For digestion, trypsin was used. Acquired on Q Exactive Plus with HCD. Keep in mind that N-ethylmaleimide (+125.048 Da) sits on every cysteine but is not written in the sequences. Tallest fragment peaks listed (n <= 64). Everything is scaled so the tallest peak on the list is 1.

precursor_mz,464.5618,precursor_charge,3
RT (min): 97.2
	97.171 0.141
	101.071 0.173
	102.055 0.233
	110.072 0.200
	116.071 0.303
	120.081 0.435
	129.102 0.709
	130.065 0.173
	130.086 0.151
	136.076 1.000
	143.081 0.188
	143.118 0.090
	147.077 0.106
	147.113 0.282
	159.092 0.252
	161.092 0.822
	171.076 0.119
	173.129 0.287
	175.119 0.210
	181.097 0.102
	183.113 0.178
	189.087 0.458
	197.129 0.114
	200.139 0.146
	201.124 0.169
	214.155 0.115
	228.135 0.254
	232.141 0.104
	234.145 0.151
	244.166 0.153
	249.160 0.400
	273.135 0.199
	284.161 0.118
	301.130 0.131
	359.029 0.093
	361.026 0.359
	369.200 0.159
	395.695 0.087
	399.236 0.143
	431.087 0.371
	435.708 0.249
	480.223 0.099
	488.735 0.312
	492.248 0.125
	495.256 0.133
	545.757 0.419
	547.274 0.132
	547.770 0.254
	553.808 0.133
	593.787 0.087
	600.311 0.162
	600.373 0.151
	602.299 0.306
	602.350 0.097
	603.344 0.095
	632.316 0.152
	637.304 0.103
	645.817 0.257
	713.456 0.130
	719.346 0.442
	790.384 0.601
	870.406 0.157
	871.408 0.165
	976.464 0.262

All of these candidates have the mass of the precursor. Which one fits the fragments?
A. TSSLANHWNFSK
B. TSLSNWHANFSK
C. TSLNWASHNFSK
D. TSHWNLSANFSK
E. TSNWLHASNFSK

Choose C, TSLNWASHNFSK. Match counts for b and y ions: 6 for A, 7 for B, 13 for C, 6 for D and 8 for E.

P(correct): 99%
Assignments: 147.113: y1; 234.145: y2; 495.256: y4; 632.316: y5; 719.346: y6; 790.384: y7; 395.695: y7++; 976.464: y8; 488.735: y8++; 545.757: y9++; 645.817: y11++; 189.087: b2; 602.299: b5; 129.102: y1-H2O; 130.086: y1-NH3; 480.223: y8-NH3++; 593.787: y10-NH3++; 637.304: y11-NH3++; 171.076: b2-H2O; 284.161: b3-H2O; 161.092: a2; 173.129: internal-SL-CO; 183.113: internal-SL-H2O; 200.139: internal-LN-CO; 201.124: internal-SL; 228.135: internal-LN; 273.135: internal-NW-CO; 301.130: internal-NW; 110.072: Imm-H; 120.081: Imm-F; 159.092: Imm-W